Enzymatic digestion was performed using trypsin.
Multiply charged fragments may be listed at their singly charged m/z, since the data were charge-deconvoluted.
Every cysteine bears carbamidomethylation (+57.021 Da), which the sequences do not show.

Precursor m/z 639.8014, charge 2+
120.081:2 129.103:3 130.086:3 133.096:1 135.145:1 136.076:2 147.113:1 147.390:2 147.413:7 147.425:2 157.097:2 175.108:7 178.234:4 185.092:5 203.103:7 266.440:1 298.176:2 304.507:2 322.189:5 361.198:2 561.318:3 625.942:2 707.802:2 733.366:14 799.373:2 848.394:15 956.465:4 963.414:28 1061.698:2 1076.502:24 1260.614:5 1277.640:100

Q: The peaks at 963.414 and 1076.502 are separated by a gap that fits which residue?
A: The step is 113.088; leucine or isoleucine (L/I) has residue mass 113.084 and matches it.

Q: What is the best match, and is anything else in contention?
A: {"TTLDN[Deamidated]GDTVWR": "very strong"}

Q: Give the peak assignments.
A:
361.198 → y2
561.318 → y4
733.366 → y6
848.394 → y7
963.414 → y8
1076.502 → y9
203.103 → b2
185.092 → b2-H2O
298.176 → b3-H2O
175.108 → a2

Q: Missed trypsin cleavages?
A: There are none.

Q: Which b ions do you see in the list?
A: b2.